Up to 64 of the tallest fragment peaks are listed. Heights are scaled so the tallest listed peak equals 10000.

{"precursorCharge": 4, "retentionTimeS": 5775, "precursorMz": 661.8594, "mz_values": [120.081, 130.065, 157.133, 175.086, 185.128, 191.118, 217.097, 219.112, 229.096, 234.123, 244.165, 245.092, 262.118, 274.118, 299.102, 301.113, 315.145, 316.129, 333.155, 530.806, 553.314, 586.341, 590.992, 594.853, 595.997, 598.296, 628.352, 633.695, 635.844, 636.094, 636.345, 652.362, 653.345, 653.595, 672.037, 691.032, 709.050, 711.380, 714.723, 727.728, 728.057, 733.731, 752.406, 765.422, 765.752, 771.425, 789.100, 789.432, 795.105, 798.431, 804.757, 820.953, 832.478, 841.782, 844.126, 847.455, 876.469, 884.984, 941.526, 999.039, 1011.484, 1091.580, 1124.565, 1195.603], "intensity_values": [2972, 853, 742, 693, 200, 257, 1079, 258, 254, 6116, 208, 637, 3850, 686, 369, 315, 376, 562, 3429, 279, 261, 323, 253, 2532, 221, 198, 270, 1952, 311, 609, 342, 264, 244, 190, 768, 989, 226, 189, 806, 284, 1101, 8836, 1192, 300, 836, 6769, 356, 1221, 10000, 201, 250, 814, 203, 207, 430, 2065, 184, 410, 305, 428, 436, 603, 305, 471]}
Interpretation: NFAIGQDIQPTRDLSRFVRWPK
Match probability: 0.99
Formula: C120H186N36O32; Cleavages seen: 14 of 21; Source protein: 60S ribosomal protein L7a (LOC113494564, A0A7E5VKL9)
Fragment annotation: y2+ (244.165) | y4+ (586.341) | y6+ (832.478) | y9++ (594.853) | y10++ (652.362) | y13+++ (553.314) | y14+++ (595.997) | y15+++ (633.695) | y16+++ (672.037) | y17+++ (714.723) | y18+++ (733.731) | y19+++ (771.425) | y20+++ (795.105) | y21+++ (844.126) | b2+ (262.118) | b3+ (333.155) | y13-NH3++ (820.953) | y14-NH3++ (884.984) | y15-NH3++ (941.526) | y16-NH3++ (999.039) | y18-NH3++ (1091.580) | b2-NH3+ (245.092) | b3-H2O+ (315.145) | b3-NH3+ (316.129) | a2+ (234.123) | int AI-CO (157.133) | int AI (185.128) | int FA-CO (191.118) | int FA (219.112) | int GQD (301.113) | immonium F (120.081)

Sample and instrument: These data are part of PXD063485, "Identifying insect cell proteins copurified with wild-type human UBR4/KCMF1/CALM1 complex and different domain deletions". Material from Trichoplusia ni was analysed. The sample: strain: High Five cells; material: purified recombinant human UBR4/KCMF1/CALM1 complex with copurified insect proteins; extract: HisTrap affinity and size-exclusion purification. Enzyme used for proteolysis: trypsin. These are HCD spectra acquired on Orbitrap Exploris 480.